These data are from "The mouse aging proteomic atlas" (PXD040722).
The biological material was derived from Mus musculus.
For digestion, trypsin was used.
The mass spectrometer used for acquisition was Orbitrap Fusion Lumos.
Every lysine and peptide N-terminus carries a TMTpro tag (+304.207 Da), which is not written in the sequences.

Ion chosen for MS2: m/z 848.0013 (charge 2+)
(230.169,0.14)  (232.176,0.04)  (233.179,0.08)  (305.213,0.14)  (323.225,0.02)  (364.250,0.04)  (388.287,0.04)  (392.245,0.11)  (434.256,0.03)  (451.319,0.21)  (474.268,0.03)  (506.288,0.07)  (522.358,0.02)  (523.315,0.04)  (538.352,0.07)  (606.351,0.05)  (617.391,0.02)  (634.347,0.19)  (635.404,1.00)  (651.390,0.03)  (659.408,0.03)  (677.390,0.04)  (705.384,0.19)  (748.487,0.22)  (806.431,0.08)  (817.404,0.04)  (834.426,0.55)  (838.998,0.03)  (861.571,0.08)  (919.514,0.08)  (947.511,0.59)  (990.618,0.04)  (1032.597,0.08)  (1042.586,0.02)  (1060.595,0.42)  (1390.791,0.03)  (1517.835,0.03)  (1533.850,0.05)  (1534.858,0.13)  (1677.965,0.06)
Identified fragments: cleaved tag at 305.213 | a1 at 364.250 | b1 at 392.245 | y1 at 451.319 | b2 at 506.288 | y2 at 538.352 | a3 at 606.351 | y3-H2O at 617.391 | b3 at 634.347 | y3 at 635.404 | a4 at 677.390 | b4 at 705.384 | y4 at 748.487 | a5 at 806.431 | b5-NH3 at 817.404 | b5 at 834.426 | parent-H2O++ at 838.998 | y5 at 861.571 | a6 at 919.514 | b6 at 947.511 | y6 at 990.618 | a7 at 1032.597 | b7-H2O at 1042.586 | b7 at 1060.595
Possible peptides:
* SNQAELLPSK, probability 0.99
Calculated monoisotopic mass: 1693.9860 Da | Explained intensity: 85% | Bond coverage: 9 of 9 | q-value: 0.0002 | Source protein: Inter alpha-trypsin inhibitor, heavy chain 4 (Itih4, A6X935) | Taxon: Mus musculus | Measured neutral mass: 1693.988 Da | Order taken from the database: none